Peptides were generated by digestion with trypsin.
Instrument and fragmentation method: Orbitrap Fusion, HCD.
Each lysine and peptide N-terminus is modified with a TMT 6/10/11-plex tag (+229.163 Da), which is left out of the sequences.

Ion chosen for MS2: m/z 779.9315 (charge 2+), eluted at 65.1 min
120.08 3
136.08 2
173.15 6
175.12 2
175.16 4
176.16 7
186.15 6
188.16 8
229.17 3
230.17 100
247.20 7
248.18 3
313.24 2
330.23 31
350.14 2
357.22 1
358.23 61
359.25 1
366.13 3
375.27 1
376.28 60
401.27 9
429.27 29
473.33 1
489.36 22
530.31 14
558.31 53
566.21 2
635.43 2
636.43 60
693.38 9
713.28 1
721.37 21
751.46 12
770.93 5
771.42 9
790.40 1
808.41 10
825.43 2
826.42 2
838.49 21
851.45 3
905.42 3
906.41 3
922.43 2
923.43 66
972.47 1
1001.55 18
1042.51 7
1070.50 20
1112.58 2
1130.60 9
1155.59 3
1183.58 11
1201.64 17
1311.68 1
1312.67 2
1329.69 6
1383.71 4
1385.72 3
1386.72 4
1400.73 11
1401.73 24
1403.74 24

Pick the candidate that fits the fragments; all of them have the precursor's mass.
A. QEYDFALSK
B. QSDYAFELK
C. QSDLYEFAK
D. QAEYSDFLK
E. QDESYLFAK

QAEYSDFLK, labeled D. A count of matched b and y ions gives 4 for A, 6 for B, 4 for C, 16 for D and 4 for E.

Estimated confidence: near certain, 99%
Interpreted peaks: imm F at 120.08 | imm Y at 136.08 | cleaved tag at 230.17 | a1 at 330.23 | internal-SDF at 350.14 | b1 at 358.23 | y1-17 at 359.25 | internal-YSD at 366.13 | y1 at 376.28 | a2 at 401.27 | b2 at 429.27 | y2 at 489.36 | a3 at 530.31 | b3 at 558.31 | y3 at 636.43 | a4 at 693.38 | b4 at 721.37 | y4 at 751.46 | prec-18^2+ at 770.93 | prec-17^2+ at 771.42 | b5-18 at 790.40 | b5 at 808.41 | y5 at 838.49 | b6-18 at 905.42 | b6-17 at 906.41 | b6 at 923.43 | y6 at 1001.55 | a7 at 1042.51 | b7 at 1070.50 | y7-18 at 1112.58 | y7 at 1130.60 | a8 at 1155.59 | b8 at 1183.58 | y8 at 1201.64